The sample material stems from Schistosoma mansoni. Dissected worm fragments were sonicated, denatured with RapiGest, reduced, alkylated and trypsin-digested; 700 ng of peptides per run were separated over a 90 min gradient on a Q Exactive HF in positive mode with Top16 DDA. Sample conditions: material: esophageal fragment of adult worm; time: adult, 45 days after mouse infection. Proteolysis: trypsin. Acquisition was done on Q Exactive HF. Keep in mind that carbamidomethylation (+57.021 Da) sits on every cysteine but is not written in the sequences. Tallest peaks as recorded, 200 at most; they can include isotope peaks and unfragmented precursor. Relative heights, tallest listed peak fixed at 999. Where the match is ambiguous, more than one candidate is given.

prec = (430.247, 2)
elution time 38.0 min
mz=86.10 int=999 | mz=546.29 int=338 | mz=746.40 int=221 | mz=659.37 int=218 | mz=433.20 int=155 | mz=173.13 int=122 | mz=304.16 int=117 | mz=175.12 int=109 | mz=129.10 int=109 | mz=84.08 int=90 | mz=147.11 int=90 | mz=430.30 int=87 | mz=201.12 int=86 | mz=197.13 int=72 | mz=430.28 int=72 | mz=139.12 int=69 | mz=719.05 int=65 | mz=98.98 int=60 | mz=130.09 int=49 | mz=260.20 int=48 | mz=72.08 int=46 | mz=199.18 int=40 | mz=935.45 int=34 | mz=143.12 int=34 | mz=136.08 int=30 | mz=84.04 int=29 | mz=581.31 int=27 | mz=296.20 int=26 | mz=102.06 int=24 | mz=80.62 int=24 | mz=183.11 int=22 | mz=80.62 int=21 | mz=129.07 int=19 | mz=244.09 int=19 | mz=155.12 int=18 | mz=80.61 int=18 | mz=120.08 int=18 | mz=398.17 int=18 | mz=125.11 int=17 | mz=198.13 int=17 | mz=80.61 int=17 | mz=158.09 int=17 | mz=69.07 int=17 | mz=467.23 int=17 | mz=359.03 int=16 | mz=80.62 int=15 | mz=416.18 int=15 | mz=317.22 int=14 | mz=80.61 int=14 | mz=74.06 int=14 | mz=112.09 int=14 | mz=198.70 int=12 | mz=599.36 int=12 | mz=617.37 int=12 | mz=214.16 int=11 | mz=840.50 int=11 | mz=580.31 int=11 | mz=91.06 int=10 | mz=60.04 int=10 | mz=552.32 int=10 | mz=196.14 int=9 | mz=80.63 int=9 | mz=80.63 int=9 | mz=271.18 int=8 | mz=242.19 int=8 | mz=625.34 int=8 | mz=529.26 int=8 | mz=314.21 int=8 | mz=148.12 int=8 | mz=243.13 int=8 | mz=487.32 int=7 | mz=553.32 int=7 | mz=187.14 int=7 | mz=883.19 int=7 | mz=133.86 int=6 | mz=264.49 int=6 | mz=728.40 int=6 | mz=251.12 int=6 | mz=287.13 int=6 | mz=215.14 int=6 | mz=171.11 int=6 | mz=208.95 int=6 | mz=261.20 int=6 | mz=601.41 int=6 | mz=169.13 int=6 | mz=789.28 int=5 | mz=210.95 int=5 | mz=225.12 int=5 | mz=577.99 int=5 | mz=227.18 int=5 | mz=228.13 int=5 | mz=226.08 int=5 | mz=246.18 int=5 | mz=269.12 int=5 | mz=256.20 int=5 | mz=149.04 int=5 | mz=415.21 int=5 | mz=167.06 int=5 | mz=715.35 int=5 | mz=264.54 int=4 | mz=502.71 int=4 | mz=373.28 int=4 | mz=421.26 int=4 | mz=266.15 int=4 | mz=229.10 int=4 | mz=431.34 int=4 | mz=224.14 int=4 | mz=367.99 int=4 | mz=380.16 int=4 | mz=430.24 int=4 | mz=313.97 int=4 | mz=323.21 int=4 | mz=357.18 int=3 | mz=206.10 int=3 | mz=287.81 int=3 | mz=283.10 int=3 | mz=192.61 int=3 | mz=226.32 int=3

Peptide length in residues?
Number of residues: 7.

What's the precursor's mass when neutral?
The value is 858.479 Da, the product of (m/z − 1.00728) and 2.

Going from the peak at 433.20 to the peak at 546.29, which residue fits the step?
For a gap of 113.09, the match is leucine or isoleucine (L/I), with residue mass 113.08.

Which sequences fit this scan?
LSIIEER [very strong, 98%]

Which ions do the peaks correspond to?
  60.04 imm S
  84.04 imm E-H2O
  86.10 imm L/I
  102.06 imm E
  112.09 imm R-NH3
  158.09 y1-NH3
  173.13 a2
  175.12 y1
  183.11 b2-H2O
  199.18 internal II-CO
  201.12 b2
  215.14 internal IE-CO
  225.12 internal IE-H2O
  227.18 internal II
  243.13 internal IE
  287.13 y2-NH3
  296.20 b3-H2O
  304.16 y2
  314.21 b3
  416.18 y3-NH3
  430.24 precursor^2
  433.20 y3
  529.26 y4-NH3
  546.29 y4
  659.37 y5
  728.40 y6-H2O
  746.40 y6